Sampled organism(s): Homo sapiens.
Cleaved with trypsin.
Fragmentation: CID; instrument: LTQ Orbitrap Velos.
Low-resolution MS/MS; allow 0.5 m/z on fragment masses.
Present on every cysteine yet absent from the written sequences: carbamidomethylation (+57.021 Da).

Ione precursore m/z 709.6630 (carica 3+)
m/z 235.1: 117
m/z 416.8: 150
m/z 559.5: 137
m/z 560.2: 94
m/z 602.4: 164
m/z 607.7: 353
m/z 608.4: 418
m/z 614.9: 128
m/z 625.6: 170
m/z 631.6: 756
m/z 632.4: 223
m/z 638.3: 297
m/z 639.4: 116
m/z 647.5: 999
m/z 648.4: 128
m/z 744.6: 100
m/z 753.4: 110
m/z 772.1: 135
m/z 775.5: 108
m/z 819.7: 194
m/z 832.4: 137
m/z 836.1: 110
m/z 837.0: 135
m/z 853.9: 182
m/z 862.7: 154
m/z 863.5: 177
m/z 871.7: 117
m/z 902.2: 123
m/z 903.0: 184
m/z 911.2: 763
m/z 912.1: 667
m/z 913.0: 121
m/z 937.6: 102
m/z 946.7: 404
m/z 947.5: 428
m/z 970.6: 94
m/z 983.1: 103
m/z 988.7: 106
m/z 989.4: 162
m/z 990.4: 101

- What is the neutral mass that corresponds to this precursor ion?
  2125.967 Da, where the mass equals 3 times (m/z − 1.00728).

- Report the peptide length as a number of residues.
  It contains 21 residues.

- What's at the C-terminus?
  Lysine, written K.

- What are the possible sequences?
    YAAPSK(+4)EEEGGGDGHSEAAEK(+4) - very high

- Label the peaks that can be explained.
  235.1 is b2, 416.8 is y13^3 or y8^2, 560.2 is y12^2, 608.4 is y18^3, 631.6 is y19^3, 638.3 is y6, 639.4 is y6 iso1, 753.4 is y15^2, 775.5 is y7, 819.7 is y16^2, 832.4 is y8, 911.2 is y18^2, 946.7 is y19^2, 947.5 is y9

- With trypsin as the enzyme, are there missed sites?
  No site was missed.

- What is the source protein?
  TELO2-interacting protein 2 (TTI2, Q6NXR4), residues 92 to 112.

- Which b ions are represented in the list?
  b2.